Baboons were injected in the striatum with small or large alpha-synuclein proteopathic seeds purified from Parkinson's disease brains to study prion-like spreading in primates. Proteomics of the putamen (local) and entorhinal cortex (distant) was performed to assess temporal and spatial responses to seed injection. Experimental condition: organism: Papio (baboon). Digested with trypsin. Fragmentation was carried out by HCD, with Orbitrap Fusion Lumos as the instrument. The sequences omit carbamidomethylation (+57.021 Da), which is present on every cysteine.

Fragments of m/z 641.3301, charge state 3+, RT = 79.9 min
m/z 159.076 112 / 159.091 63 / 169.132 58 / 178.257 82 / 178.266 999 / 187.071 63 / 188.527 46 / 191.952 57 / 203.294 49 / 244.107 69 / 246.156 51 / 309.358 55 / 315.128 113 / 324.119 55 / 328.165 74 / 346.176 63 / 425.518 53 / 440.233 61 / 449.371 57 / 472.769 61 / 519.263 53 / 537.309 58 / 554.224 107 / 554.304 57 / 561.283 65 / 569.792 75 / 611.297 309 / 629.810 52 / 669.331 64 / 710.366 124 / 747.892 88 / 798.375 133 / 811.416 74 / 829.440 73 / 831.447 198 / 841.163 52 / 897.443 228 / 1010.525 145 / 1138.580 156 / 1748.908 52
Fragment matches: y4 554.30, y5 669.33, y6 798.38, y7 897.44, y8 1010.53, y9 1138.58, y9^2 569.79, y12^2 747.89, b2 187.07, b3 315.13, y9-NH3^2 561.28, y11-H2O^2 710.37, a2 159.08, imm W 159.09
Proposed peptide: DAQIGWIQIVEDLHER
Estimated probability: 99%
Modifications: none; Chemical formula: C85H132N24O27; Intensity explained: 34%; Backbone bonds with an ion: 9 of 15; From protein: RAB3 GTPase activating non-catalytic protein subunit 2 (RAB3GAP2, A0A096MSR7); Observed mass: 1920.968 Da; Order not fixed by the main ion series: D1-A2, G5-I7, L13-R16